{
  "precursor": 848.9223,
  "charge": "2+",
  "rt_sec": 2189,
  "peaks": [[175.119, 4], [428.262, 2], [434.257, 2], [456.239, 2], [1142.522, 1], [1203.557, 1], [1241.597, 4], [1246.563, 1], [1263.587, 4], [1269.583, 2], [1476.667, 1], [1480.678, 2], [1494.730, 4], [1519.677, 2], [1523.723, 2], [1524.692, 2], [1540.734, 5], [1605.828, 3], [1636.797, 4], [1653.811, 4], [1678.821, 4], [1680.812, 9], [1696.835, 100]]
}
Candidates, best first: {"(tmtpro)-EPC(cam)GGQNTVPGVR with a sodium ion in place of a proton (+21.982 Da) (unlocalised)": "40%"}
Precursor neutral mass: 1695.830 Da
Explained peaks:
- 175.119: y1
- 428.262: y4
- 456.239: b1
- 1241.597: y12
- 1269.583: b9
- 1696.835: precursor

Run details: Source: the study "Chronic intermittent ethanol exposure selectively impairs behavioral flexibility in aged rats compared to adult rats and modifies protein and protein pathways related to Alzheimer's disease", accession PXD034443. The sample was taken from Rattus norvegicus. Recorded for this sample: material: hippocampus; time: young adult (8 weeks old at start); tmt mix: ethanol gavage and water gavage rats; fraction: 15. Cleavage enzyme: trypsin. Spectra from Q Exactive HF.